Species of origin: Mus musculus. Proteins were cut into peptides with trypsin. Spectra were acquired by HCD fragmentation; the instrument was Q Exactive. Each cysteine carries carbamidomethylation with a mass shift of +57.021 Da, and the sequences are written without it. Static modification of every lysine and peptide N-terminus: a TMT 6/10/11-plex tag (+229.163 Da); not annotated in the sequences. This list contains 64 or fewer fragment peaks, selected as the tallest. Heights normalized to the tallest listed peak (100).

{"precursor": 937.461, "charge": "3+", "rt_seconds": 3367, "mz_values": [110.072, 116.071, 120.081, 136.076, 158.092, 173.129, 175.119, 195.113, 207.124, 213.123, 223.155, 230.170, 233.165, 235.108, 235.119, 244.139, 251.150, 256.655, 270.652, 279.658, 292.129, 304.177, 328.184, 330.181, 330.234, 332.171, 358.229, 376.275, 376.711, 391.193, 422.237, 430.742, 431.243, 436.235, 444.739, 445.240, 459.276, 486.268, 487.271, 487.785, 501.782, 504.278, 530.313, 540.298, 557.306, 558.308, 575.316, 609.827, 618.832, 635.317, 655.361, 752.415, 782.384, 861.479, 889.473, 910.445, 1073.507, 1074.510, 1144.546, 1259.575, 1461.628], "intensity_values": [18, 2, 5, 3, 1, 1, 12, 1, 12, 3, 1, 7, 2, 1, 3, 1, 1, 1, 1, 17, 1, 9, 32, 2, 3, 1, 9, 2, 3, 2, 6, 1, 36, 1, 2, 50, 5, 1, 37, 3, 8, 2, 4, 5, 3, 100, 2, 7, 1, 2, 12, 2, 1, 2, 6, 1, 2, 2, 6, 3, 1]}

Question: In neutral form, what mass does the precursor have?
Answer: The expression (m/z − 1.00728) × 3 evaluates to 2809.361 Da.

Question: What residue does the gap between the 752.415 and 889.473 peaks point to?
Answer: The gap amounts to 137.058; the matching residue is histidine (H) at residue mass 137.059.

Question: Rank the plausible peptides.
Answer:
1. QEAPPHIFSISDN(deam)AYQFMLTDR - 99%

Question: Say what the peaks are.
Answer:
110.072,immonium H
120.081,immonium F
136.076,immonium Y
158.092,y1-NH3
175.119,y1
195.113,PP internal
207.124,PH-CO internal
223.155,HI-CO internal
230.170,tag ion
235.108,FS internal
235.119,PH internal
251.150,HI internal
292.129,YQ internal
330.234,a1
332.171,PPH internal
358.229,b1
391.193,y3
436.235,b6-H2O²⁺
445.240,b6²⁺
459.276,a2
486.268,y4-H2O
487.271,b2
501.782,b7²⁺
504.278,y4
530.313,a3
540.298,b3-H2O
558.308,b3
575.316,b8²⁺
609.827,b9-H2O²⁺
618.832,b9²⁺
635.317,y5
655.361,b4
752.415,b5
782.384,y6
861.479,a6
889.473,b6
910.445,y7
1073.507,y8
1074.510,y8 M+1
1144.546,y9
1259.575,y10
1461.628,y12

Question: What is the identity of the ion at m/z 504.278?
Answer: m/z 504.278 is y4: the last 4 residues (LTDR), charge 1+.

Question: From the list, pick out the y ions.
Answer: y1, y3, y4, y5, y6, y7, y8, y9, y10 and y12.